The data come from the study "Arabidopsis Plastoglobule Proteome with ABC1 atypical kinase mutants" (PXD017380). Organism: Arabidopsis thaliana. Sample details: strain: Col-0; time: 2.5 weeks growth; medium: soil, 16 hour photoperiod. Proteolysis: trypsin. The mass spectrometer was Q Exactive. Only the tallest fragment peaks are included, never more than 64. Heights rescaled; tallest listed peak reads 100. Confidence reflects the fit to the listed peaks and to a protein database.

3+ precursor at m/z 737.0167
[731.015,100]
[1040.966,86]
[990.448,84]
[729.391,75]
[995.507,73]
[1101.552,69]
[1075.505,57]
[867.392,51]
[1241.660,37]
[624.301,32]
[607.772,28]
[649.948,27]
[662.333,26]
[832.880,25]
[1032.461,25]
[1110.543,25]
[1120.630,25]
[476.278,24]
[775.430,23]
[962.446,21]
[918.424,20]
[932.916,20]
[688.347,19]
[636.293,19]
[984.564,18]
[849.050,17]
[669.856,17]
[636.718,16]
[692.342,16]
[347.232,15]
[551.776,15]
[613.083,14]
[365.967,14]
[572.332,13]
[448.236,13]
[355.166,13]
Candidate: KTDSIENSSHDGYLGEELSK (high)
Mods: none
Molecular formula: C92H145N25O38
Theoretical neutral mass: 2208.0182 Da
Error: +4.5 ppm
Matched intensity: 58%
Bonds covered: 12 of 19
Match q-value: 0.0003
Peak annotations:
[731.015,100] [precursor-H2O+++]
[1040.966,86] [y19++]
[990.448,84] [y18++]
[729.391,75] [unknown]
[995.507,73] [y9]
[1101.552,69] [unknown]
[1075.505,57] [unknown]
[867.392,51] [b16++]
[1241.660,37] [unknown]
[624.301,32] [y11++]
[607.772,28] [b11++]
[649.948,27] [unknown]
[662.333,26] [y6]
[832.880,25] [y15++]
[1032.461,25] [y19-NH3++]
[1110.543,25] [y10]
[1120.630,25] [unknown]
[476.278,24] [y4]
[775.430,23] [y7]
[962.446,21] [b9]
[918.424,20] [unknown]
[932.916,20] [y17++]
[688.347,19] [unknown]
[636.293,19] [b12++]
[984.564,18] [unknown]
[849.050,17] [unknown]
[669.856,17] [unknown]
[636.718,16] [unknown]
[692.342,16] [unknown]
[347.232,15] [y3]
[551.776,15] [unknown]
[613.083,14] [unknown]
[365.967,14] [unknown]
[572.332,13] [unknown]
[448.236,13] [unknown]
[355.166,13] [unknown]